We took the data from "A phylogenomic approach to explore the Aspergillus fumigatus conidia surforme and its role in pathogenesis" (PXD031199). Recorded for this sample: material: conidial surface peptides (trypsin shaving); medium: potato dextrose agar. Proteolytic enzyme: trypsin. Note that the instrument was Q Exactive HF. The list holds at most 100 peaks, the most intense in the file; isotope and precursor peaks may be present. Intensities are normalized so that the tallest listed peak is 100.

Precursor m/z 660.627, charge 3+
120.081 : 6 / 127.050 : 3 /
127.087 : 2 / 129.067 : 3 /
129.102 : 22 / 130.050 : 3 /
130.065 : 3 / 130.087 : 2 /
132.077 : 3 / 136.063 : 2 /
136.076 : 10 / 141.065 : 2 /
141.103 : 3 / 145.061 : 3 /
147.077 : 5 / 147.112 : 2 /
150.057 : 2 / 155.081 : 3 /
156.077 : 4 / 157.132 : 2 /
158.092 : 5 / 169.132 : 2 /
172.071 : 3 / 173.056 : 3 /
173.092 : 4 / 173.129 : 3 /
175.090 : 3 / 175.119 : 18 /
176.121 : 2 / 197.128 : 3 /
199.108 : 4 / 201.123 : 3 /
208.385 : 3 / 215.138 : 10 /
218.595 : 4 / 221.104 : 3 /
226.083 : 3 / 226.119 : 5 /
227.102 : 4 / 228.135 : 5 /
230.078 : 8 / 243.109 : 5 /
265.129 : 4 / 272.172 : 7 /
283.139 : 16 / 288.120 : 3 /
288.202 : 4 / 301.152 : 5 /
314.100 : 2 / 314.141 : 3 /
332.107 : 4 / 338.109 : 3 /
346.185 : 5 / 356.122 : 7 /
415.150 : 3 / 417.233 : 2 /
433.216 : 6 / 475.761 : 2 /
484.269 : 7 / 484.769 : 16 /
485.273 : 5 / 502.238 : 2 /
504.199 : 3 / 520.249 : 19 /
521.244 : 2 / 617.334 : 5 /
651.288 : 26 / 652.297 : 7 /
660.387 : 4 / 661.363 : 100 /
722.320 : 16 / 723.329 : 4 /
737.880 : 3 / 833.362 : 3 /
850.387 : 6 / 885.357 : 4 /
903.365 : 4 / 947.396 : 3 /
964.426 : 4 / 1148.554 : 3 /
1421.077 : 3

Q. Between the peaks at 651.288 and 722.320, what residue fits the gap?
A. A gap of 71.032 fits alanine (A), residue mass 71.037.

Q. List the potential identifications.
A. GDGVTDDTAAINQAMSSGNR [very strong, 99%]

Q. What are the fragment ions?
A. 175.119 -> y1 | 346.185 -> y3 | 433.216 -> y4 | 520.249 -> y5 | 651.288 -> y6 | 722.320 -> y7 | 850.387 -> y8 | 964.426 -> y9 | 1148.554 -> y11 | 173.056 -> b2 | 230.078 -> b3 | 903.365 -> b10 | 158.092 -> y1-NH3 | 502.238 -> y5-H2O | 833.362 -> y8-NH3 | 947.396 -> y9-NH3 | 885.357 -> b10-H2O | 145.061 -> a2 | 288.120 -> internal-DTA | 314.100 -> internal-TDD-H2O | 332.107 -> internal-TDD | 176.121 -> y1 13C | 652.297 -> y6 13C | 723.329 -> y7 13C

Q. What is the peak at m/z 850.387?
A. m/z 850.387 is assigned as y8, that is, the last 8 residues (QAMSSGNR), charge 1+.